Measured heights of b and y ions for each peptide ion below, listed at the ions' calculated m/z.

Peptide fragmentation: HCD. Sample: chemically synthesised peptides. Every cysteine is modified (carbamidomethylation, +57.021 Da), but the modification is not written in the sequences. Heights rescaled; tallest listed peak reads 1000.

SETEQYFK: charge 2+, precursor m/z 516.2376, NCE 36
147.113 = 635 y1+
217.082 = 1000 b2+
294.181 = 820 y2+
318.130 = 67 b3+
457.245 = 638 y3+
585.303 = 347 y4+
714.346 = 278 y5+
815.393 = 881 y6+
944.436 = 40 y7+

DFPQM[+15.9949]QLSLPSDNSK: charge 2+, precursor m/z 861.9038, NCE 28
147.113 = 25 y1+
234.145 = 23 y2+
263.103 = 19 b2+
348.188 = 43 y3+
360.155 = 8 b3+
463.215 = 21 y4+
488.214 = 10 b4+
550.247 = 22 y5+
618.300 = 9 y11++
635.249 = 19 b5+
647.299 = 505 y6+
682.330 = 24 y12++
730.856 = 1000 y13++
760.384 = 82 y7+
763.308 = 18 b6+
804.390 = 28 y14++
847.416 = 167 y8+
876.392 = 33 b7+
960.500 = 67 y9+
963.424 = 12 b8+
1076.508 = 27 b9+
1088.558 = 50 y10+
1235.594 = 49 y11+
1363.652 = 6 y12+
1460.705 = 8 y13+

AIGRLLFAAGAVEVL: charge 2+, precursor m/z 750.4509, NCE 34
132.102 = 149 y1+
185.128 = 24 b2+
231.170 = 250 y2+
242.150 = 18 b3+
360.213 = 15 y3+
386.247 = 16 b7++
398.251 = 59 b4+
421.766 = 71 b8++
457.285 = 107 b9++
485.795 = 481 b10++
511.335 = 39 b5+
521.314 = 219 b11++
570.848 = 21 b12++
624.419 = 138 b6+
635.369 = 7 b13++
658.390 = 22 y13++
771.488 = 161 b7+
842.525 = 197 b8+
913.562 = 206 b9+
970.583 = 354 b10+
1041.620 = 1000 b11+
1140.689 = 242 b12+
1269.731 = 540 b13+
1315.773 = 23 y13+
1368.800 = 16 b14+

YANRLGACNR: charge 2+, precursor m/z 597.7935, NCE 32
175.119 = 719 y1+
235.108 = 312 b2+
289.162 = 105 y2+
423.722 = 149 y7++
449.193 = 147 y3+
480.743 = 174 y8++
505.252 = 353 b4+
520.230 = 116 y4+
577.251 = 1000 y5+
618.336 = 164 b5+
675.357 = 102 b6+
690.335 = 829 y6+
746.394 = 277 b7+
906.425 = 129 b8+
1020.468 = 388 b9+

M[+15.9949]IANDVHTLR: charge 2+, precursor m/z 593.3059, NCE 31
175.119 = 136 y1+
261.127 = 212 b2+
288.203 = 31 y2+
332.164 = 167 b3+
389.251 = 137 y3+
427.728 = 28 y7++
463.246 = 169 y8++
519.788 = 54 y9++
526.310 = 294 y4+
561.234 = 19 b5+
625.378 = 219 y5+
740.405 = 174 y6+
854.448 = 430 y7+
925.485 = 1000 y8+
1038.569 = 76 y9+

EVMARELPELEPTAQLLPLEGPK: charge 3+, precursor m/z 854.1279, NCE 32
147.113 = 45 y1+
229.118 = 66 b2+
244.166 = 73 y2+
301.187 = 238 y3+
415.215 = 23 b7++
430.230 = 124 y4+
528.263 = 73 b9++
584.805 = 43 b10++
587.297 = 26 b5+
632.369 = 337 y12++
640.366 = 1000 y6+
649.326 = 62 b11++
716.340 = 72 b6+
753.451 = 570 y7+
829.424 = 369 b7+
866.535 = 363 y8+
904.467 = 31 b16++
994.593 = 201 y9+
1055.519 = 408 b9+
1065.630 = 226 y10+
1166.678 = 112 y11+
1168.603 = 259 b10+
1263.731 = 416 y12+
1297.646 = 839 b11+
1495.746 = 32 b13+

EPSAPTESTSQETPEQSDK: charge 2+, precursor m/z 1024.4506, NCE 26
147.113 = 31 y1+
227.103 = 6 b2+
262.140 = 53 y2+
314.135 = 8 b3+
349.172 = 114 y3+
385.172 = 112 b4+
477.230 = 87 y4+
482.225 = 7 b5+
583.272 = 7 b6+
606.273 = 24 y5+
703.326 = 832 y6+
712.315 = 43 b7+
799.347 = 23 b8+
804.373 = 279 y7+
832.368 = 1000 y15++
867.887 = 206 y16++
900.395 = 22 b9+
911.403 = 84 y17++
933.416 = 182 y8+
959.929 = 62 y18++
1061.475 = 91 y9+
1115.485 = 9 b11+
1148.507 = 162 y10+
1244.528 = 39 b12+
1249.554 = 132 y11+
1336.586 = 255 y12+
1345.575 = 76 b13+
1465.629 = 82 y13+
1663.729 = 166 y15+

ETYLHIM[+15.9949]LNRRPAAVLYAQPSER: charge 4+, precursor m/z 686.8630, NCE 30
175.119 = 71 y1+
231.098 = 36 b2+
244.627 = 183 y4++
304.162 = 12 y2+
391.194 = 57 y3+
394.161 = 24 b3+
488.246 = 956 y4+
594.654 = 19 b15+++
616.305 = 202 y5+
632.349 = 65 b16+++
644.304 = 18 b5+
651.346 = 16 y12++
687.342 = 1000 y6+
701.049 = 51 y18+++
710.382 = 64 b18+++
746.736 = 162 y19+++
753.069 = 17 b19+++
784.430 = 86 y20+++
814.430 = 19 b21+++
838.785 = 184 y21+++
841.943 = 13 b14++
850.405 = 107 y7+
872.467 = 30 y22+++
891.478 = 94 b15++
948.020 = 206 b16++
1029.551 = 109 b17++
1051.070 = 30 y18++
1065.070 = 111 b18++
1129.099 = 43 b19++

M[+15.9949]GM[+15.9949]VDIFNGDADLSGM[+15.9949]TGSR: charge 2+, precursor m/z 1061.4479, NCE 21
175.119 = 154 y1+
205.064 = 114 b2+
262.151 = 83 y2+
319.172 = 259 y3+
352.100 = 597 b3+
420.220 = 379 y4+
451.168 = 557 b4+
566.195 = 620 b5+
624.277 = 558 y6+
679.279 = 1000 b6+
711.309 = 831 y7+
824.393 = 457 y8+
826.347 = 604 b7+
939.420 = 378 y9+
940.390 = 364 b8+
997.412 = 112 b9+
1010.457 = 415 y10+
1112.439 = 113 b10+
1125.484 = 160 y11+
1182.505 = 753 y12+
1183.476 = 551 b11+
1296.548 = 647 y13+
1298.503 = 376 b12+
1411.587 = 125 b13+
1443.617 = 879 y14+
1498.619 = 104 b14+
1556.701 = 291 y15+
1671.728 = 241 y16+
1770.796 = 163 y17+

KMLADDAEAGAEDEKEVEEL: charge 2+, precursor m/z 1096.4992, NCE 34
132.102 = 316 y1+
260.143 = 431 b2+
261.145 = 168 y2+
373.227 = 671 b3+
390.187 = 94 y3+
444.264 = 652 b4+
559.291 = 867 b5+
659.285 = 71 b13++
674.318 = 892 b6+
745.355 = 579 b7+
746.393 = 572 y6+
817.357 = 89 y15++
852.375 = 1000 b16++
874.398 = 906 b8+
875.436 = 495 y7+
901.909 = 311 b17++
945.435 = 680 b9+
966.431 = 190 b18++
966.931 = 164 y18++
990.463 = 152 y8+
1002.456 = 378 b10+
1030.952 = 155 b19++
1073.493 = 419 b11+
1119.505 = 97 y9+
1190.542 = 84 y10+
1202.536 = 348 b12+
1247.564 = 135 y11+
1317.563 = 339 b13+
1318.601 = 278 y12+
1446.605 = 219 b14+

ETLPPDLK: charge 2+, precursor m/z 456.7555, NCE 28
147.113 = 29 y1+
231.098 = 72 b2+
260.197 = 128 y2+
285.168 = 410 y5++
341.710 = 34 y6++
344.182 = 7 b3+
375.224 = 24 y3+
441.234 = 63 b4+
472.277 = 216 y4+
569.329 = 1000 y5+
682.413 = 121 y6+
783.461 = 9 y7+

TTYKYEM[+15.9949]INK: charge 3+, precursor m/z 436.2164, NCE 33
147.113 = 1000 y1+
203.103 = 374 b2+
261.156 = 824 y2+
374.240 = 290 y3+
471.242 = 358 y7++
521.275 = 323 y4+
552.773 = 244 y8++
603.297 = 136 y9++
650.318 = 343 y5+
813.381 = 966 y6+
941.476 = 240 y7+

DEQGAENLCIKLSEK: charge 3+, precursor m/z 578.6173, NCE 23
147.113 = 15 y1+
245.077 = 297 b2+
363.187 = 18 y3+
373.135 = 95 b3+
430.157 = 41 b4+
439.244 = 32 y7++
495.786 = 33 y8++
501.194 = 14 b5+
552.808 = 82 y9++
617.329 = 157 y10++
652.848 = 135 y11++
681.358 = 1000 y12++
745.388 = 570 y13++
809.909 = 11 y14++
877.481 = 39 y7+
990.565 = 13 y8+